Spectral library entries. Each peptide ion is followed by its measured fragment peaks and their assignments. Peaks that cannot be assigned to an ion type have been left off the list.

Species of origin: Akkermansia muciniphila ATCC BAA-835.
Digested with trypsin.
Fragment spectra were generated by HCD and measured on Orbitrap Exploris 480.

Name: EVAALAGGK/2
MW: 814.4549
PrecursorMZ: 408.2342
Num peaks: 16
102.055 7 a1
129.102 43 y1-H2O
130.087 4 y1-NH3
147.113 10 y1
201.123 61 a2
204.134 10 y2
211.108 13 b2-H2O
229.119 9 b2
256.167 7 internal AAL
261.155 37 y3
282.145 30 b3-H2O
332.193 63 y4
353.181 17 b4-H2O
445.277 70 y5
516.315 45 y6
587.351 100 y7
ID confidence: 99%

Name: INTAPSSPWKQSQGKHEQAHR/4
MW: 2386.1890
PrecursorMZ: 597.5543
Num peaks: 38
110.071 7 Imm-H
145.097 6 internal TA-CO
173.092 4 internal TA
175.119 11 y1
185.092 3 internal PS
198.088 4 internal NT-H2O
200.139 4 a2
211.108 6 b2-NH3
216.098 12 internal NT
228.134 17 b2
254.113 6 internal PSS-H2O
272.125 4 internal PSS
311.172 12 b3-H2O
312.180 3 y2
329.182 7 b3
382.208 3 b4-H2O
389.191 13 y6^2+
511.275 5 y4
572.961 9 y14^3+
589.296 9 y10^2+
593.301 4 parent-NH3^4+
601.971 11 y15^3+
630.984 5 y16^3+
640.315 7 y5
644.816 4 y11-NH3^2+
653.325 6 y11^2+
663.334 100 y17^3+
687.013 25 y18^3+
717.368 8 y12^2+
720.694 11 y19^3+
758.708 6 y20^3+
777.377 11 y6
810.406 4 y13^2+
858.939 24 y14^2+
902.454 10 y15^2+
945.969 12 y16^2+
985.988 5 y17-NH3^2+
994.496 40 y17^2+
ID confidence: 99%

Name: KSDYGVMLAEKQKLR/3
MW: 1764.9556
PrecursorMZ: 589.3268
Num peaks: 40
101.071 6 Imm-Q
101.107 6 a1
104.053 13 Imm-M
136.076 15 Imm-Y
175.119 25 y1
199.109 5 b2-NH3
216.134 7 b2
288.204 6 y2
331.162 6 b3
336.119 7 internal DYG
336.728 8 y5^2+
392.247 5 y6-H2O^2+
401.252 6 y6^2+
416.298 12 y3
423.149 12 internal SDYG
436.770 15 y7^2+
493.311 12 y8^2+
494.225 8 b4
544.356 34 y4
558.831 19 y9^2+
583.326 15 parent-H2O^3+
583.651 62 parent-NH3^3+
608.367 6 y10^2+
633.291 5 b6-NH3
636.877 28 y11^2+
672.452 29 y5
718.408 36 y12^2+
764.327 6 b7-NH3
775.922 37 y13^2+
781.355 25 b7
801.495 35 y6
810.432 12 y14-H2O^2+
819.438 100 y14^2+
872.531 57 y7
894.439 9 b8
965.480 8 b9
985.616 32 y8
1094.512 6 b10
1116.656 29 y9
1272.743 5 y11
ID confidence: 99%